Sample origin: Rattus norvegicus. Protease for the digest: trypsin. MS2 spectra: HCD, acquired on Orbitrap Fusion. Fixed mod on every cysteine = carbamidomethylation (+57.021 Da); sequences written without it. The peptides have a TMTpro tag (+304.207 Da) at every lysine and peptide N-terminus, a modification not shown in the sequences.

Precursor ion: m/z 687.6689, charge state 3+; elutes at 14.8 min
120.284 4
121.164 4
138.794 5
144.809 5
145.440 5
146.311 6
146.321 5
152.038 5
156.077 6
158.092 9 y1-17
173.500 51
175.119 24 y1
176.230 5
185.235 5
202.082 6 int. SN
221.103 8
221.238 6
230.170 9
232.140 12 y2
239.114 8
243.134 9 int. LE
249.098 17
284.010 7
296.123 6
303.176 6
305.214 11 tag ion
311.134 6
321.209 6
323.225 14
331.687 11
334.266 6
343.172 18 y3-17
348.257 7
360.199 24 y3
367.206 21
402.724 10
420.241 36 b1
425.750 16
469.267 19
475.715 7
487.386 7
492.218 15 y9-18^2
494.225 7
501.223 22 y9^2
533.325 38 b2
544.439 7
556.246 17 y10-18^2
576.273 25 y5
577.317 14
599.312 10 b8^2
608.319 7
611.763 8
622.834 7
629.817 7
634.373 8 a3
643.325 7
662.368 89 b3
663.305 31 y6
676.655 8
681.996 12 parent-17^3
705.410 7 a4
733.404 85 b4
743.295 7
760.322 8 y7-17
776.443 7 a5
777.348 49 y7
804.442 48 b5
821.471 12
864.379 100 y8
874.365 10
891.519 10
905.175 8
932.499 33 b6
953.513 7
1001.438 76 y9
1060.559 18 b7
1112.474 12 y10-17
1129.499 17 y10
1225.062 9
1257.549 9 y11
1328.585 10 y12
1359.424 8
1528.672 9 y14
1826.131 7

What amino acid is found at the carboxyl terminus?
R, arginine.

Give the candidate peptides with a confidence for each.
  DLEAAQQHSNSSEQGR	high